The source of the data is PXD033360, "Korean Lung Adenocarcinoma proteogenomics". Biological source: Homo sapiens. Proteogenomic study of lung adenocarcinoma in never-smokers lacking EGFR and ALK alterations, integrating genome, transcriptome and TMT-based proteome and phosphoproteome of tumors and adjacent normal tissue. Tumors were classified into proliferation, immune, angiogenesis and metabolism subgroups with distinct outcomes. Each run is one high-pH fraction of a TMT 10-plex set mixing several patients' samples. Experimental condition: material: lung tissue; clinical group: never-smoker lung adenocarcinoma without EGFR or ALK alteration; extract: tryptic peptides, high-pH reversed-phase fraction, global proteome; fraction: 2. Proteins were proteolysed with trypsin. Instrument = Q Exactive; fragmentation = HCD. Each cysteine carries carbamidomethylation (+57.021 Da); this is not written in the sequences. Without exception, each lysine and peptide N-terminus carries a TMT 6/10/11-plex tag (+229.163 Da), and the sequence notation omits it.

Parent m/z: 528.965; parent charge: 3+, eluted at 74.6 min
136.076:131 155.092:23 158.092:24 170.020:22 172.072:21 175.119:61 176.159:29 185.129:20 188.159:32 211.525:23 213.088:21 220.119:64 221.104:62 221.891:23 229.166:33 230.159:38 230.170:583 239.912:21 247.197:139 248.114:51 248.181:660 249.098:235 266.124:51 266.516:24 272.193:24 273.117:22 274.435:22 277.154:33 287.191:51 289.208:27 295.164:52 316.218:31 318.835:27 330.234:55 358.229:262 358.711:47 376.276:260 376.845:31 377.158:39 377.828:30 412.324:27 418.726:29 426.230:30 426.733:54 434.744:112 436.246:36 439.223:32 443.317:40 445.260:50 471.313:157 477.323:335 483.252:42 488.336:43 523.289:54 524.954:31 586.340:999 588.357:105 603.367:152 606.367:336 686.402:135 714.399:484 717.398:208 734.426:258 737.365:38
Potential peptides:
#1 GAIDQHQETK: 0.99
Elemental formula: C62[13C]8H115N17[15N]2O22; Intensity explained: 63%; Backbone bonds with an ion: 9 of 9; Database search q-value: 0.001; Source protein: Folliculin-interacting protein 1 (FNIP1, Q8TF40); Location: 789-798; Protein's organism: Homo sapiens; Residues the ladder does not order: none
Fragment assignments: 185.13 = int AI, 230.16 = y2-H2O++, 230.17 = intact tag, 266.12 = int QH, 287.19 = b1, 330.23 = a2, 358.23 = b2, 358.71 = y4-H2O++, 376.28 = y1, 426.23 = b6++, 436.25 = y5++, 443.32 = a3, 471.31 = b3, 477.32 = y2, 523.29 = p-NH3+++, 586.34 = b4, 588.36 = y3-H2O, 606.37 = y3, 686.40 = a5, 714.40 = b5, 717.40 = y4-NH3, 734.43 = y4